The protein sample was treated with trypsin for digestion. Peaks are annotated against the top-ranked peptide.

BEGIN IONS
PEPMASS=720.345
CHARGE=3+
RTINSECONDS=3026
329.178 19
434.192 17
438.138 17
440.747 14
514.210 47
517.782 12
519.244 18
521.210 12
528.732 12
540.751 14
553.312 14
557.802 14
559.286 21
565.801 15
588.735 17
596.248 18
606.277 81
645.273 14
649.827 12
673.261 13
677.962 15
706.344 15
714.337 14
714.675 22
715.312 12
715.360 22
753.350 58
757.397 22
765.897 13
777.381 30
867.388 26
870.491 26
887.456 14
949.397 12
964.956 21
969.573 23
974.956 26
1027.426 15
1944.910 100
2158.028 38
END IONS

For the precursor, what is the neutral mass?
2158.013 Da. Working: subtract the proton mass 1.00728 from the m/z, then multiply by 3.

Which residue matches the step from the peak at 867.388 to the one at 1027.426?
Delta = 160.038; match: cysteine (C) with carbamidomethylation (residue mass 160.031).

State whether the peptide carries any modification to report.
Yes. Mods: carbamidomethylation on C11.

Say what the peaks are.
519.24 is y4 | 606.28 is y5 +S | 753.35 is y6 +F | 867.39 is y7 +N | 434.19 is y7++ | 1027.43 is y8 +C(+57.02) | 514.21 is y8++ | 645.27 is y10++ +VY | 1944.91 is y16 | 757.40 is b7 | 870.49 is b8 +I | 969.57 is b9 +V | 777.38 is b13++ | 557.80 is b10-H2O++ | 714.34 is parent-H2O+++ | 714.68 is parent-NH3+++ | 438.14 is int(YC(+57.02)N)

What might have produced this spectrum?
TLGDEKLIVYC(+57.02)NFSENTR [0.99]